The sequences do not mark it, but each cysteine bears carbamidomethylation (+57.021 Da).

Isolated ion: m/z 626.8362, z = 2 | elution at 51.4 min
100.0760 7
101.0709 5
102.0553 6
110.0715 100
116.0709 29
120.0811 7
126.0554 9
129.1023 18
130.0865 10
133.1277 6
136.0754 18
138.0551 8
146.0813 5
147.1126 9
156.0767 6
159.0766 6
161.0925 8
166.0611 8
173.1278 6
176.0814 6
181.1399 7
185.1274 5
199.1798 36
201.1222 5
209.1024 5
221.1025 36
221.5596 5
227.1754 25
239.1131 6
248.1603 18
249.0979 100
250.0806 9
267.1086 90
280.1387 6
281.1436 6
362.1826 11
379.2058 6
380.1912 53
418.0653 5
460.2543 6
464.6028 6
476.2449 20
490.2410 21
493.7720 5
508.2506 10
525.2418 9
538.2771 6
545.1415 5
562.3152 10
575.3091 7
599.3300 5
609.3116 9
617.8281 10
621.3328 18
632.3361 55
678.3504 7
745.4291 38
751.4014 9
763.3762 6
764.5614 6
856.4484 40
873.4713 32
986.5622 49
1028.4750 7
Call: EHLQLGVNNTK
Estimated probability: 0.99
Not ruled out: none close
PTMs: none
Formula: C53H89N17O18
Calculated mass: 1251.6571 Da
Intensity explained: 68%
Bond coverage: 9 of 10
Neutral mass: 1251.658 Da
Assignments: y1 147.1126, y2 248.1603, y4 476.2449, y5 575.3091, y6 632.3361, y7 745.4291, y8 873.4713, y9 986.5622, y10++ 562.3152, b2 267.1086, b3 380.1912, b4 508.2506, b5 621.3328, b6 678.3504, y1-H2O 129.1023, y1-NH3 130.0865, y8-NH3 856.4484, b2-H2O 249.0979, b3-H2O 362.1826, b4-H2O 490.2410, a1 102.0553, a2 239.1131, prec-H2O++ 617.8281, internal HLQ 379.2058, Q immonium 101.0709, H immonium 110.0715

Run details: The sample was prepared from Homo sapiens. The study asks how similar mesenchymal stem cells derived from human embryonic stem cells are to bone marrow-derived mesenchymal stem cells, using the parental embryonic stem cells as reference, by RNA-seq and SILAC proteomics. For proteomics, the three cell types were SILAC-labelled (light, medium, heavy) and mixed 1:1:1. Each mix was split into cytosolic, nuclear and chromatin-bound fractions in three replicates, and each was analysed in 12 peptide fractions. Protease for the digest: trypsin. The fragmentation method was HCD.